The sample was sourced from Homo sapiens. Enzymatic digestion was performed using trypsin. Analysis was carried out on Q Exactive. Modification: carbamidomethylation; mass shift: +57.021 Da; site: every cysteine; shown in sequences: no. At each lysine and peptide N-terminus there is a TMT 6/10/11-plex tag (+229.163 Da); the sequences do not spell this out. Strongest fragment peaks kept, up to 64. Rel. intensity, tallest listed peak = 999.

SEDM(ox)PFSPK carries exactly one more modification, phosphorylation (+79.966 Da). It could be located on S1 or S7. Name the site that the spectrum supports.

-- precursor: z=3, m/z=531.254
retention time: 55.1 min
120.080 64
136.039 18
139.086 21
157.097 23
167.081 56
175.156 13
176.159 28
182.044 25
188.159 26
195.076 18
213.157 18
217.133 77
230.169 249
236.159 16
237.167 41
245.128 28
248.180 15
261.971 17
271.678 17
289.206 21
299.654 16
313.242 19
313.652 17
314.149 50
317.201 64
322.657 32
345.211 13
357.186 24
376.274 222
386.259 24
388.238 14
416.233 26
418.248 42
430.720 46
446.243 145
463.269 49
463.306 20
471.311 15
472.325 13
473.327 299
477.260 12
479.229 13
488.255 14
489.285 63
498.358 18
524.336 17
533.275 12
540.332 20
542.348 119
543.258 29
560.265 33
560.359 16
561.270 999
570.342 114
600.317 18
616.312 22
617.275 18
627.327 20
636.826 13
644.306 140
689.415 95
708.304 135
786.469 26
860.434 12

Placement on S7 fits b2 at 446.243, b3 at 561.270 and b4 at 708.304; placement on S1 does not. The modification is on S7: SEDM(ox)PFS(ph)PK.

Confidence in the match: 99%
Peak annotations: {"376.274": "y1", "473.327": "y2", "237.167": "y2^2", "317.201": "b1", "446.243": "b2", "561.270": "b3", "708.304": "b4", "542.348": "y3-H3PO4", "271.678": "y3-H3PO4^2", "689.415": "y4-H3PO4", "345.211": "y4-H3PO4^2", "786.469": "y5-H3PO4", "543.258": "b3-H2O", "644.306": "b4-CH4SO", "289.206": "a1", "418.248": "a2", "533.275": "a3", "217.133": "int. PF-CO", "245.128": "int. PF", "120.080": "immonium F", "230.169": "intact tag"}